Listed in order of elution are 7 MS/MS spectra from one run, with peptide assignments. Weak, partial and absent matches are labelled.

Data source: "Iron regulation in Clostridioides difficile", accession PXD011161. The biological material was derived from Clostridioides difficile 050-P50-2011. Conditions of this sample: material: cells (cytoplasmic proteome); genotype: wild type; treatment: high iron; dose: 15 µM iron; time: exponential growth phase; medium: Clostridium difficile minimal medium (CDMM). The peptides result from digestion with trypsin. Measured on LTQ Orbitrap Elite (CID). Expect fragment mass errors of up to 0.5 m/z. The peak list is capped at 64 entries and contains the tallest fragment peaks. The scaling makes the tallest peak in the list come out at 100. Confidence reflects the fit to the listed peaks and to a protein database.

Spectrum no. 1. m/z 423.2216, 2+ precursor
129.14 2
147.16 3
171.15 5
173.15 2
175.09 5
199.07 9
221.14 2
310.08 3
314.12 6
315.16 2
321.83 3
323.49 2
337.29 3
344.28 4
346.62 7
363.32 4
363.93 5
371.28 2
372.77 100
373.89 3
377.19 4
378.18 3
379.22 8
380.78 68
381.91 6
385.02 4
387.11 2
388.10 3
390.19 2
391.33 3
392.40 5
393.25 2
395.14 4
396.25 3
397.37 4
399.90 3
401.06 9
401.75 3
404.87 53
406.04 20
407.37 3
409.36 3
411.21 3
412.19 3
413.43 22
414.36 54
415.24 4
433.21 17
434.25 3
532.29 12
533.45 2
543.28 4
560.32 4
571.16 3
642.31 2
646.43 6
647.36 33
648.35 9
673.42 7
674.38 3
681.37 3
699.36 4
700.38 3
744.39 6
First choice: TPN[Deamidated]VSAQK [99%]
Matched intensity: 46%
Precursor neutral mass: 844.429 Da
Peak identities: y1-18 (129.14), y1 (147.16), a2 (171.15), b2 (199.07), b3 (314.12), y7^2+ (372.77), b4-18 (395.14), parent-18^2+ (414.36), y4 (433.21), y4 isotope (434.25), y5 (532.29), y5 isotope (533.45), y6 (647.36), y6 isotope (648.35), b7-18 (681.37), b7 (699.36), y7 (744.39)

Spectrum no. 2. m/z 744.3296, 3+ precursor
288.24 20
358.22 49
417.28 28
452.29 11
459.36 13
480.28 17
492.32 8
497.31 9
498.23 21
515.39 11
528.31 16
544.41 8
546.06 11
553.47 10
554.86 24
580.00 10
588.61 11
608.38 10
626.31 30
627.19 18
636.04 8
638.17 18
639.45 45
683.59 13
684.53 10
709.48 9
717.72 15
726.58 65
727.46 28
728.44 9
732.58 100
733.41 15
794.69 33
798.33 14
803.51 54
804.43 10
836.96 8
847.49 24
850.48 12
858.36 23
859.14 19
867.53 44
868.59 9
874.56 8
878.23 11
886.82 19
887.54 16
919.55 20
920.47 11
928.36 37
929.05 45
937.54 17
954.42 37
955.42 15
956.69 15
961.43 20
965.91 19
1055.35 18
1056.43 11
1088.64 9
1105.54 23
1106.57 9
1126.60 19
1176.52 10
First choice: EGDPVQGDGVTAGSNN[Deamidated]GDTTPNK [95%]
Matched intensity: 53%
Precursor neutral mass: 2229.967 Da
Peak identities: y3 (358.22), y4 (459.36), b5-18 (480.28), b5 (498.23), b11^2+ (528.31), y11-18^2+ (544.41), y11^2+ (553.47), b12-18^2+ (554.86), b6 (626.31), b14^2+ (636.04), y13^2+ (639.45), y7 (732.58), y7 isotope (733.41), b8 (798.33), y17^2+ (803.51), y8 (847.49), y18^2+ (867.53), b19^2+ (886.82), b20-18^2+ (928.36), b20^2+ (937.54), b10 (954.42), b10 isotope (955.42), y9 (961.43), y11 (1105.54), y11 isotope (1106.57), b12 (1126.60), y12 (1176.52)

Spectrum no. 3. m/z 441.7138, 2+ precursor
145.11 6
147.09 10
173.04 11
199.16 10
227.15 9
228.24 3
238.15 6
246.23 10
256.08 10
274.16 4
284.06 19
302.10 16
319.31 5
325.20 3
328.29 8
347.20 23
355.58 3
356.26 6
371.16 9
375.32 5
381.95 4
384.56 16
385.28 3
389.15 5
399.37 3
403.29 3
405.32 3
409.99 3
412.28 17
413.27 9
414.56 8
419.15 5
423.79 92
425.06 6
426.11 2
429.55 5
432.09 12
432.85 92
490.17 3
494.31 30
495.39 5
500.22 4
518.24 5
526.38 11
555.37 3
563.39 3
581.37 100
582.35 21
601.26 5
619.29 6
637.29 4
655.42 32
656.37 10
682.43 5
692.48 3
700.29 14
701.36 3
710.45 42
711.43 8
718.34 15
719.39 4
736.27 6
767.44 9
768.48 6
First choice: N[Deamidated]GESFTVK [98%]
Matched intensity: 57%
Precursor neutral mass: 881.413 Da
Peak identities: a2 (145.11), y1 (147.09), b2 (173.04), y2 (246.23), a3 (274.16), b3-18 (284.06), b3 (302.10), y3 (347.20), b4-18 (371.16), b4 (389.15), parent-18^2+ (432.85), y4 (494.31), y4 isotope (495.39), b5-18 (518.24), y5-18 (563.39), y5 (581.37), y5 isotope (582.35), b6-18 (619.29), b6 (637.29), y6 (710.45), y6 isotope (711.43), b7-18 (718.34), b7 (736.27), y7 (767.44), y7 isotope (768.48)

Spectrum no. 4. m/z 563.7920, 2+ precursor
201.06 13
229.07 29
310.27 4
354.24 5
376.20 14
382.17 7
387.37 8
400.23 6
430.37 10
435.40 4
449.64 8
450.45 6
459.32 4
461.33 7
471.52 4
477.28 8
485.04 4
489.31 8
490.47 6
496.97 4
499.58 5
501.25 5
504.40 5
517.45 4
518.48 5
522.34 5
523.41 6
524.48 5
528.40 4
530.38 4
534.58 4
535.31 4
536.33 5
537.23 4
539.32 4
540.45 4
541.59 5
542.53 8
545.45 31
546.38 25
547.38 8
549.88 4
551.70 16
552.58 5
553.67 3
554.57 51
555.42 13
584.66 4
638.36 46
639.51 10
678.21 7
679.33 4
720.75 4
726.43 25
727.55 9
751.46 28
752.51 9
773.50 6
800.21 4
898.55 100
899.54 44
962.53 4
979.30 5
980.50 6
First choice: VEFLN[Deamidated]NVYK [65%]; else VEFLNN[Deamidated]VYK [35%]
Precursor neutral mass: 1125.569 Da
Peak identities (first sequence): a2 (201.06), b2 (229.07), y2 (310.27), b3 (376.20), a4 (461.33), b4 (489.31), y4 (523.41), parent-18^2+ (554.57), y5 (638.36), y5 isotope (639.51), y6 (751.46), y6 isotope (752.51), y7 (898.55), y7 isotope (899.54), b8-18 (962.53), b8 (980.50)

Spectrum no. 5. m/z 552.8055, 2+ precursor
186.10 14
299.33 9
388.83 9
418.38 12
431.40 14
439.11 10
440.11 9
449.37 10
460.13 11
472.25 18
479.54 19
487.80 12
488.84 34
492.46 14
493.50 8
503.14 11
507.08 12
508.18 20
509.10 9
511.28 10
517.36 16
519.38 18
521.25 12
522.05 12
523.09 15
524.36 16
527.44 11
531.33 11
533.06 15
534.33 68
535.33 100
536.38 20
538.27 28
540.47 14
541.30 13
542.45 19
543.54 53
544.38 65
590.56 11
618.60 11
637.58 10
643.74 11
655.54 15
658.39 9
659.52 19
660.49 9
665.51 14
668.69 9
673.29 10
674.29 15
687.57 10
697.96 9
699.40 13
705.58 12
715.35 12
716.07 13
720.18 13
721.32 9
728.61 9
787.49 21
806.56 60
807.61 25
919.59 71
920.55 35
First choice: GQLFN[Deamidated]LLGNK [98%]
Matched intensity: 34%
Precursor neutral mass: 1103.596 Da
Peak identities: b2 (186.10), b3 (299.33), a4 (418.38), y4 (431.40), y9^2+ (524.36), parent-18^2+ (543.54), y5 (544.38), y6 (659.52), y6 isotope (660.49), b7 (787.49), y7 (806.56), y7 isotope (807.61), y8 (919.59), y8 isotope (920.55)

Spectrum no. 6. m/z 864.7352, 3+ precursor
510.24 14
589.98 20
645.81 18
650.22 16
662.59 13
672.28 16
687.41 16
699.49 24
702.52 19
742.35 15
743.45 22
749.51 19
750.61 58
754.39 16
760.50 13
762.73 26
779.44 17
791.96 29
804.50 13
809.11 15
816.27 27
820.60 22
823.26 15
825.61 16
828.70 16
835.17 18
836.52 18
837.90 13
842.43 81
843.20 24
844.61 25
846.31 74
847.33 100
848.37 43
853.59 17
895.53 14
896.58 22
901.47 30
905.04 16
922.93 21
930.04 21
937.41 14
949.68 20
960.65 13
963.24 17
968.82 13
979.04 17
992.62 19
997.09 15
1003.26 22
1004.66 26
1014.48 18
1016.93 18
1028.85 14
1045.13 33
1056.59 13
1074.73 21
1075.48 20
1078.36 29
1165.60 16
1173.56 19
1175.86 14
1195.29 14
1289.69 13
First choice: unidentified
Precursor neutral mass: 2591.184 Da

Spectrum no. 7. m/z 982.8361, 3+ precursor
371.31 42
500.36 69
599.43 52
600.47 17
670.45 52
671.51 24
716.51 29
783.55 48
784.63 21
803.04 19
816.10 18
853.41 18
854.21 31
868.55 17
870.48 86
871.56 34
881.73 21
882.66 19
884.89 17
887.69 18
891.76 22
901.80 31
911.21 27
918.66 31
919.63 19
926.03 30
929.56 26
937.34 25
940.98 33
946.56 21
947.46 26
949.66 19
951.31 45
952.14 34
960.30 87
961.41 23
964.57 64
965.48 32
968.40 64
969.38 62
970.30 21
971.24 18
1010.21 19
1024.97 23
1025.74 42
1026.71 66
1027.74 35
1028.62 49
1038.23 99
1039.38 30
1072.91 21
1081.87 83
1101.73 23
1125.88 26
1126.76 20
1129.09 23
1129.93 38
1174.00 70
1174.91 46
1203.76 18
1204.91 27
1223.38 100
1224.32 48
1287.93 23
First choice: DVGETTIAQIEESAM[Oxidation]DLVGVSIAVEPVR selected as M+2 [90%]
Matched intensity: 49%
Precursor neutral mass: 2945.486 Da (M+2 peak)
Peak identities: y3 (371.31), y4 (500.36), y5 (599.43), y5 isotope (600.47), y6 (670.45), y6 isotope (671.51), b7 (716.51), y7 (783.55), y7 isotope (784.63), b16^2+ (854.21), y8 (870.48), y8 isotope (871.56), b18^2+ (960.30), y10 (1026.71), y10 isotope (1027.74), b10 (1028.62), b20^2+ (1038.23), b21^2+ (1081.87), b22-18^2+ (1129.09), b23^2+ (1174.00), b24^2+ (1223.38), b25^2+ (1287.93)